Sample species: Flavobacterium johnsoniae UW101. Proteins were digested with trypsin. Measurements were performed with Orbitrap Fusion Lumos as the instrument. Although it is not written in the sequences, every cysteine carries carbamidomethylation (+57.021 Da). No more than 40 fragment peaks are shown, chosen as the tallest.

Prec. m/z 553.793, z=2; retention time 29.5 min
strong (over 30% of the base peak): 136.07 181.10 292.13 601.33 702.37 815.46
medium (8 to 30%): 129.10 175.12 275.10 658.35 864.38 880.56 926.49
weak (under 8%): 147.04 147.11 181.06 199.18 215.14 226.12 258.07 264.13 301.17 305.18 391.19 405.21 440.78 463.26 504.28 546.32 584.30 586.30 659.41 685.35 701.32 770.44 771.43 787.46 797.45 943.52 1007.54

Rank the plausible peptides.
YQITPLTDR
Reliability: very strong, 99%
Competing matches: n/a

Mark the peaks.
175.12: y1
391.19: y3
504.28: y4
601.33: y5
301.17: y5(2+)
702.37: y6
815.46: y7
943.52: y8
292.13: b2
405.21: b3
584.30: y5-NH3
685.35: y6-NH3
797.45: y7-H2O
926.49: y8-NH3
463.26: y8-H2O(2+)
275.10: b2-NH3
264.13: a2
215.14: IT internal
136.07: immonium Y

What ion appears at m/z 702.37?
Peak m/z 702.37 -> y6: the last 6 residues (TPLTDR), charge 1+.

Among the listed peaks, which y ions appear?
y1, y3, y4, y5, y6, y7 and y8.

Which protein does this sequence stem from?
NADH-quinone oxidoreductase subunit D (nuoD, A5FKI7), residues 78 to 86.

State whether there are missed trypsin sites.
There are none.